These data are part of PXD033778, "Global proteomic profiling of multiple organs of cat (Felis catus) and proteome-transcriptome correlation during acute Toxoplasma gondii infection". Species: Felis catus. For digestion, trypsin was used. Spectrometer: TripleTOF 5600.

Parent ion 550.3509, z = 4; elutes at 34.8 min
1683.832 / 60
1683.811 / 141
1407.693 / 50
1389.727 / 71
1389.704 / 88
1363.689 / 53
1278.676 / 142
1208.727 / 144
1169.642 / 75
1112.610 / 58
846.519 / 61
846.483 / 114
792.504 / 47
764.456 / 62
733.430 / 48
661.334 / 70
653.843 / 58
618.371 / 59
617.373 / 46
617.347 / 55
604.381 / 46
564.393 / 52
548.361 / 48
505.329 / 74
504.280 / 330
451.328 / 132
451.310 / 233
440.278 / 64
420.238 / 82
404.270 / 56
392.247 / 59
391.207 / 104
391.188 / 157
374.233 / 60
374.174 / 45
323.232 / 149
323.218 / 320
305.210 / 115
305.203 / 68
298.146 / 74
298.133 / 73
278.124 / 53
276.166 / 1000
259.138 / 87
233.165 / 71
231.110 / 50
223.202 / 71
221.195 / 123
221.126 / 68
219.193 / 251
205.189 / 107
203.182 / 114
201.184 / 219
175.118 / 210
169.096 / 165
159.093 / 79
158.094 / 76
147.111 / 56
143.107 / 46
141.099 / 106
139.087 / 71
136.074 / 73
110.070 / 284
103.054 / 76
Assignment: (+304.21)-SLVGK(+304.21)DVVVELK(+304.21) 0.90
Formula: C79[13C]21H176N23[15N]3O27; Precursor error: -3.1 ppm; Matched intensity: 11%; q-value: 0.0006; Protein: Sm domain-containing protein (A0ABI7Y969); Location: 108-119; Organism: Felis catus; Observed mass: 2197.374 Da; Order not shown by the fragments: G4-D6, V9-E10
Matched peaks: 305.210 -> whole tag, 392.247 -> b1, 451.310 -> y1, 505.329 -> b2, 564.393 -> y2, 604.381 -> b3, 792.504 -> y4, 1208.727 -> b6